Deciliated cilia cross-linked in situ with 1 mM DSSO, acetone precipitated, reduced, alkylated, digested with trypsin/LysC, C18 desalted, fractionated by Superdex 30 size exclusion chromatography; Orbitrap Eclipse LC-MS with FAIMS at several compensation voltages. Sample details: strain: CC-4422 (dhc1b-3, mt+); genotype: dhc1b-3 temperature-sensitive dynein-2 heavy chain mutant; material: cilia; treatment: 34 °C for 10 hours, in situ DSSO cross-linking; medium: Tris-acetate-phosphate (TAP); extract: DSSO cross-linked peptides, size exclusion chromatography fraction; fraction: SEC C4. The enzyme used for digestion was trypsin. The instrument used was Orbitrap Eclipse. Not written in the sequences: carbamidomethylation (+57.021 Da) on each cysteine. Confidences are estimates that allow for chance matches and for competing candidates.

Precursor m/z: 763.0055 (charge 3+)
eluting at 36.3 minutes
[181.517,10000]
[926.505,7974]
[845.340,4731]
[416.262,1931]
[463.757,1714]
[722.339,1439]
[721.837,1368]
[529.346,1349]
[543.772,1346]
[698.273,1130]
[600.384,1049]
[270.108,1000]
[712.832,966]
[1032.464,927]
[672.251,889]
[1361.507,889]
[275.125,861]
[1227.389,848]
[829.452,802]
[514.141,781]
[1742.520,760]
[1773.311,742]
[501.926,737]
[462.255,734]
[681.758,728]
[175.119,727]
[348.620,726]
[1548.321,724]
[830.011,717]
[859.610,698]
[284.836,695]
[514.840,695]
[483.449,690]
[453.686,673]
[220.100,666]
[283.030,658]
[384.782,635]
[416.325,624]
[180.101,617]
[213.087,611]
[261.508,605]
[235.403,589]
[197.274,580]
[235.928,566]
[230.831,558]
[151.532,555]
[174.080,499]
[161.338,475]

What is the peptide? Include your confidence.
HHEMYFPDGSCPNDAIIQR [99%]

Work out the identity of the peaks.
175.119: y_1
416.262: y_3
529.346: y_4
600.384: y_5
829.452: y_7
926.505: y_8
463.757: y_8 2+
543.772: y_9 2+
721.837: y_13 2+
275.125: b_2
698.273: b_5
845.340: b_6
1361.507: b_11
712.832: y_13-H2O 2+
672.251: b_11-H2O 2+
213.087: int(PD)
270.108: int(PDG)
722.339: y_13 2+ isotope

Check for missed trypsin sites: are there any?
Missed cleavages: none.

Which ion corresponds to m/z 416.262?
What appears at m/z 416.262 is y_3, namely the last 3 residues (IQR), charge 1+.

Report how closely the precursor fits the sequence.
The deviation from the calculated m/z of 763.0055 is 0.0 ppm.

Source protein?
protein-tyrosine-phosphatase (CHLRE_02g105400v5, A0A2K3E2J4), residues 252 to 270.